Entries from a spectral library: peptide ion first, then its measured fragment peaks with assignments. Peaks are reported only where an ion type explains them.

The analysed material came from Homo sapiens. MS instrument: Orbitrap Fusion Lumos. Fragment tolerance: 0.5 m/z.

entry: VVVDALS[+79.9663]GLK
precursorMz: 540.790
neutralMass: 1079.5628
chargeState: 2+
productMz: [129.12,147.14,171.17,181.14,199.16,298.17,317.30,386.32,395.16,499.39,570.40,668.38,685.39,686.37,783.37,784.47,785.47,882.47]
abundance: [22,11,100,8,68,8,8,16,7,9,15,10,28,9,18,90,30,42]
assignment: ["y1-H2O","y1","a2","b2-H2O","b2","b3","y3","y4-H3PO4","b4-H2O","y5-H3PO4","y6-H3PO4","y6","y7-H3PO4","y7-H3PO4+i","y7","y8-H3PO4","y8-H3PO4+i","y8"]
Conf.: secure

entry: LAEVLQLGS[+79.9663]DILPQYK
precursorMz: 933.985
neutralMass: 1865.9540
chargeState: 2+
productMz: [129.12,136.09,147.07,157.18,185.13,310.27,314.18,413.26,517.33,526.36,535.29,536.27,654.49,761.38,1115.66]
abundance: [9,32,11,17,33,18,35,18,9,12,100,33,12,9,11]
assignment: ["y1-H2O","Y immonium","y1","a2","b2","y2","b3","b4","y4-H2O","b5","y4","y4+i","b6","y6","y10-H3PO4"]
Conf.: secure